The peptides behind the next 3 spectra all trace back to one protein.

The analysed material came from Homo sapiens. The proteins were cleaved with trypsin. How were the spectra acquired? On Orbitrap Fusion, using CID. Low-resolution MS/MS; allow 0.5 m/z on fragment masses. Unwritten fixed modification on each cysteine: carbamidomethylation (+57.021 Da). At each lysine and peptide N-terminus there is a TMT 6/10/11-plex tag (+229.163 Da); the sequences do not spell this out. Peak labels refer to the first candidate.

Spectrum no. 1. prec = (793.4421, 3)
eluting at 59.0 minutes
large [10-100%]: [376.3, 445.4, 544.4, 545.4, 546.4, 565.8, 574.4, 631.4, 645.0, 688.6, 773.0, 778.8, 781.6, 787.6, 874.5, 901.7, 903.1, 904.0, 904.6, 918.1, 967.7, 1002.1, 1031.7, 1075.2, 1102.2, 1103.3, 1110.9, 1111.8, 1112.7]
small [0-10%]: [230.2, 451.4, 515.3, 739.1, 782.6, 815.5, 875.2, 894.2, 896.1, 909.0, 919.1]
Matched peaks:
- 376.3: y(1)
- 445.4: b(2)
- 451.4: y(4)^2
- 515.3: y(5)^2
- 544.4: y(3)
- 545.4: y(3) isotope
- 574.4: b(3) or b(10)^2
- 631.4: b(4)
- 645.0: y(8)^2
- 688.6: y(9)^2
- 739.1: y(10)^2
- 787.6: precursor-H2O^3
- 815.5: b(6)
- 874.5: y(13)^2 or a(7)
- 894.2: y(14)-H2O^2
- 901.7: y(4)
- 903.1: y(14)^2
- 909.0: b(14)-H2O^2
- 918.1: b(14)^2
- 967.7: y(15)^2
- 1002.1: b(16)^2
- 1031.7: y(16)^2
Ranking:
1) SQEGPSSTSGTTQKPAK, secure, 99%

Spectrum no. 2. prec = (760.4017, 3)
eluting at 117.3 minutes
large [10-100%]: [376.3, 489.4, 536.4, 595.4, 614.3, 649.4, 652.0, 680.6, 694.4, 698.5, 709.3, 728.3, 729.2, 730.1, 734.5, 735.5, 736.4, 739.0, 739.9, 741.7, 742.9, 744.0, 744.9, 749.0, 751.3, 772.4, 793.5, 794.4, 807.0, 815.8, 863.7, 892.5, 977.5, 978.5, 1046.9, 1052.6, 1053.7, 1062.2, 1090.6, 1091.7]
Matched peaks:
- 376.3: y(1)
- 489.4: b(6)^2
- 536.4: y(2)
- 595.4: y(8)^2
- 614.3: b(8)^2
- 649.4: y(3)
- 652.0: y(9)^2
- 694.4: b(9)^2
- 709.3: y(10)^2
- 734.5: b(4)
- 736.4: y(4)
- 744.0: b(10)^2
- 772.4: b(11)^2
- 793.5: y(5)
- 794.4: y(5) isotope
- 807.0: b(12)-H2O^2
- 815.8: b(12)^2
- 863.7: b(13)-H2O^2
- 892.5: y(6)
- 977.5: b(6)
- 978.5: b(6) isotope
- 1052.6: y(7)
- 1053.7: y(7) isotope
- 1090.6: b(7)
- 1091.7: b(7) isotope
Ranking:
1) EVYLQDIHCVGSLCK, secure, 99%

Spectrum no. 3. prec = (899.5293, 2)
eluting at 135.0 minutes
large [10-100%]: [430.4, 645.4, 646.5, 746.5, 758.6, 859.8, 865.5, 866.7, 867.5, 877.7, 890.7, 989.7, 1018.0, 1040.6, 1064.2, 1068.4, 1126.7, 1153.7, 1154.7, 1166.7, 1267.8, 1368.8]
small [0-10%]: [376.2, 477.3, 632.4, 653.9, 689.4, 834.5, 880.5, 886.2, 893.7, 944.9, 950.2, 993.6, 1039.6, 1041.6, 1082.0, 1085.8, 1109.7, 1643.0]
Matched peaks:
- 376.2: y(1)
- 430.4: b(2)
- 477.3: y(2)
- 632.4: b(4)
- 645.4: y(4)
- 646.5: y(4) isotope
- 689.4: b(5)
- 746.5: b(6)
- 758.6: y(5)
- 890.7: precursor-H2O^2
- 893.7: b(7)
- 1040.6: b(8)
- 1041.6: b(8) isotope
- 1109.7: y(8)
- 1153.7: b(9)
- 1154.7: b(9) isotope
- 1166.7: y(9)
- 1267.8: y(10)
- 1368.8: y(11)
Ranking:
1) TVTTGGFFIPATK, secure, 99%

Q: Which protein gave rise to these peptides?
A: Rho GTPase-activating protein 31 (ARHGAP31, Q2M1Z3).

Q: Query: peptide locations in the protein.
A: EVYLQDIHCVGSLCK (82-96), TVTTGGFFIPATK (367-379), SQEGPSSTSGTTQKPAK (1232-1248).

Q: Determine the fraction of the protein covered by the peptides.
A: Of the 1444 residues in the protein, the peptides cover 45, or 3%.